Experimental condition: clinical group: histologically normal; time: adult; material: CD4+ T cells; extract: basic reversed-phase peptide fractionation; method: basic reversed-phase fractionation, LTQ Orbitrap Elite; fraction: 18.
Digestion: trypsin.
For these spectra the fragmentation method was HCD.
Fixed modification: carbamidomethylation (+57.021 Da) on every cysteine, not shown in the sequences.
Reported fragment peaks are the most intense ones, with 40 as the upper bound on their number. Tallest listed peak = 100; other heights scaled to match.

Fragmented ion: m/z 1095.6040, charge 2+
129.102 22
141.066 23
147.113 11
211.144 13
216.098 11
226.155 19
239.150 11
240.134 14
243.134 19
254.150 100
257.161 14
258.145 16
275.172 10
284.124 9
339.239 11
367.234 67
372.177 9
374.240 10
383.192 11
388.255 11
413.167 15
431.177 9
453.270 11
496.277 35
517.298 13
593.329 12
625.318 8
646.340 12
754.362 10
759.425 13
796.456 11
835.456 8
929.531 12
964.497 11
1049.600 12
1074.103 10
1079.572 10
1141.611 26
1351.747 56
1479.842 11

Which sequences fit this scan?
(carb)-PLLESQKPLPDAVLEELQK
Chance of being right: 99%

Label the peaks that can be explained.
129.102 → y1-H2O
141.066 → b1
147.113 → y1
211.144 → internal PL
216.098 → internal SQ
226.155 → a2
243.134 → internal LE
254.150 → b2
257.161 → y2-H2O
258.145 → y2-NH3
275.172 → y2
284.124 → internal PDA
339.239 → a3
367.234 → b3
372.177 → internal LEE
383.192 → internal PDAV
388.255 → y3
496.277 → b4
517.298 → y4
593.329 → internal PLPDAV
625.318 → internal PDAVLE
646.340 → y5
759.425 → y6
929.531 → y8
1049.600 → b9
1141.611 → y10
1351.747 → y12
1479.842 → y13

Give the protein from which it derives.
Superkiller complex protein 3 (SKIC3, Q6PGP7), residues 1373 to 1391.

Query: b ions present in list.
b1, b2, b3, b4 and b9.

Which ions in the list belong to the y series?
y1, y2, y3, y4, y5, y6, y8, y10, y12 and y13.